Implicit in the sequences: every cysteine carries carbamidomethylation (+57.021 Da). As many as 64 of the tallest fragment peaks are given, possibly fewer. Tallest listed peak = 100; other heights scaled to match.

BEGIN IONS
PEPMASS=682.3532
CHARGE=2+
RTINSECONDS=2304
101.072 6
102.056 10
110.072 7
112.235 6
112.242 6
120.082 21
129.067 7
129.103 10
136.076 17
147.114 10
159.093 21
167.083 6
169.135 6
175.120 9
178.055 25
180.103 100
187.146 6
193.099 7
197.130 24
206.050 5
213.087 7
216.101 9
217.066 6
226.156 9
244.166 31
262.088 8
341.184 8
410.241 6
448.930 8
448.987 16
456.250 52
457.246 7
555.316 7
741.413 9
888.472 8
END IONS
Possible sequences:
1. IM[Oxidation]NTFSVVPS[Formyl]PK [good, 90%]
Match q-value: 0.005
Assignments: 147.114 y1; 244.166 y2; 456.250 y4; 555.316 y5; 741.413 y7; 888.472 y8; 129.103 y1-H2O; 226.156 y2-H2O; 341.184 y3-H2O; 197.130 b2-CH4SO; 120.082 imm. F

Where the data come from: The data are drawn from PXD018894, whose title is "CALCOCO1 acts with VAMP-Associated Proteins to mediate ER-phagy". The sample was prepared from Homo sapiens. Sample conditions: strain: Flp-In T-REx HEK293; material: cell lysate; genotype: stable expression of EGFP-CALCOCO1; treatment: bait: EGFP-CALCOCO1; extract: GFP immunoprecipitate. Proteolysis: trypsin. Recorded with HCD fragmentation (instrument: Q Exactive).